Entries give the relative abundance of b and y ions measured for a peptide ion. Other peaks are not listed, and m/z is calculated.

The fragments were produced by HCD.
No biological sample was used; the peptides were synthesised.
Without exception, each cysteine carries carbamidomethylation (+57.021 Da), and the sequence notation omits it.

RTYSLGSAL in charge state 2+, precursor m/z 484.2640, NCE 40
132.102 100 y1
203.139 45 y2
258.156 5 b2
290.171 1 y3
311.171 2 b5(2+)
421.219 16 b3
508.251 97 b4
621.336 35 b5
678.357 65 b6
765.389 69 b7
836.426 20 b8

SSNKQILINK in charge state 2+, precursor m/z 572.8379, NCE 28
147.113 35 y1
175.071 10 b2
261.156 100 y2
289.114 5 b3
374.240 41 y3
386.222 5 b7(2+)
417.209 11 b4
428.784 9 y7(2+)
485.806 39 y8(2+)
487.324 31 y4
529.322 25 y9(2+)
545.268 26 b5
600.408 29 y5
658.352 42 b6
728.466 48 y6
771.436 52 b7
856.561 24 y7
884.520 50 b8
970.604 14 y8
998.563 15 b9

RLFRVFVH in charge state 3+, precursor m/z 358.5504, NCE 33
156.077 100 y1
255.145 4 y2
270.192 6 b2
287.185 24 b4(2+)
336.719 10 b5(2+)
410.253 25 b6(2+)
417.261 8 b3
459.787 4 b7(2+)
819.499 5 b6

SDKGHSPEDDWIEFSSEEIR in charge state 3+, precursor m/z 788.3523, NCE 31
175.119 9 y1
203.066 2 b2
288.203 15 y2
417.246 7 y3
477.202 5 b9(2+)
525.242 8 b5
534.715 18 b10(2+)
546.288 9 y4
612.274 11 b6
627.755 37 b11(2+)
633.320 28 y5
684.297 14 b12(2+)
720.352 53 y6
748.818 9 b13(2+)
867.421 70 y7
876.392 1 y14(2+)
953.396 5 b9
996.463 100 y8
1068.423 15 b10
1109.547 22 y9
1254.502 14 b11
1295.627 2 y10
1367.586 5 b12

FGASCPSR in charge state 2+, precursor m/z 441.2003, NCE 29
175.119 10 y1
205.097 59 b2
260.121 5 y4(2+)
262.151 1 y2
276.134 9 b3
303.637 4 y5(2+)
339.155 1 y6(2+)
359.204 35 y3
363.166 2 b4
519.234 23 y4
606.266 58 y5
677.304 48 y6
734.325 100 y7

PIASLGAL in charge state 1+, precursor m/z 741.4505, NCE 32
132.102 6 y1
203.139 8 y2
211.144 72 b2
260.160 18 y3
282.181 100 b3
369.213 100 b4
373.245 8 y4
460.277 9 y5
482.297 21 b5
531.314 9 y6
539.319 21 b6
610.356 20 b7

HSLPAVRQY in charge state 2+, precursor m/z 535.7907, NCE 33
182.081 1 y1
225.098 67 b2
338.182 17 b3
367.203 5 y6(2+)
381.224 3 b7(2+)
445.254 5 b8(2+)
466.241 3 y3
506.272 2 b5
565.309 2 y4
636.346 4 y5
733.399 100 y6
846.483 39 y7
933.515 51 y8

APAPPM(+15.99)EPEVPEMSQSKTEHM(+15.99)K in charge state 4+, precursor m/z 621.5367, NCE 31
147.113 11 y1
169.097 8 b2
240.134 5 b3
294.148 5 y2
337.187 4 b4
431.207 6 y3
434.240 3 b5
483.555 60 y12(3+)
516.578 2 y13(3+)
546.261 5 y9(2+)
581.275 8 b6
591.943 10 y15(3+)
611.781 13 y10(2+)
676.303 13 y11(2+)
710.318 23 b7
716.320 8 y18(3+)
724.829 100 y12(2+)
748.671 2 y19(3+)
774.363 8 y13(2+)
789.392 3 y6
838.885 3 y14(2+)
876.424 4 y7
887.411 8 y15(2+)
936.413 42 b9
1035.482 15 b10
1091.515 2 y9

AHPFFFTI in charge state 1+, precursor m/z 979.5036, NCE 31
209.103 100 b2
233.150 18 y2
380.218 5 y3
453.224 16 b4
600.293 29 b5
747.361 21 b6
771.408 71 y6
848.409 9 b7

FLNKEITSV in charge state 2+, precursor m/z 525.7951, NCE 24
118.086 23 y1
205.118 77 y2
261.160 35 b2
306.166 21 y3
375.203 4 b3
423.740 9 b7(2+)
452.261 5 y8(2+)
467.256 13 b8(2+)
503.298 5 b4
632.340 8 b5
676.388 8 y6
745.424 42 b6
790.430 100 y7
846.472 62 b7
903.515 14 y8
933.504 31 b8

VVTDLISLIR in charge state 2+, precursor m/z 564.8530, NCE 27
175.119 4 y1
199.144 43 b2
288.203 3 y2
300.192 5 b3
401.287 4 y3
415.219 6 b4
465.785 4 y8(2+)
488.319 31 y4
515.319 2 y9(2+)
528.303 6 b5
601.403 33 y5
641.387 2 b6
714.487 15 y6
829.514 19 y7
930.562 100 y8
1029.630 4 y9

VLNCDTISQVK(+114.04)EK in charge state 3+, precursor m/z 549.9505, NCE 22
147.113 10 y1
213.160 37 b2
276.155 12 y2
373.214 3 y5(2+)
416.730 23 y6(2+)
518.293 36 y3
602.260 5 b5
617.362 34 y4
661.324 17 y10(2+)
686.848 4 b11(2+)
703.308 37 b6
718.346 100 y11(2+)
745.420 19 y5
751.369 4 b12(2+)
774.888 27 y12(2+)
816.392 12 b7
832.452 53 y6
945.536 8 y7
1031.483 6 b9

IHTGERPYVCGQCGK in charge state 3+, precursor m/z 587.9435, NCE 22
204.134 1 y2
251.150 44 b2
352.198 6 b3
364.165 1 y3
612.784 1 y10(2+)
699.833 1 b12(2+)
705.816 16 y12(2+)
709.276 1 y6
756.340 100 y13(2+)
808.344 1 y7
824.870 2 y14(2+)

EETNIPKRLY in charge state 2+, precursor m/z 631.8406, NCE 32
182.081 1 y1
259.092 10 b2
338.711 3 y5(2+)
360.140 3 b3
451.266 4 y3
452.274 2 y7(2+)
474.183 6 b4
502.798 7 y8(2+)
567.319 2 y9(2+)
579.361 4 y4
587.267 2 b5
676.414 100 y5
789.498 11 y6
903.541 12 y7
1004.589 14 y8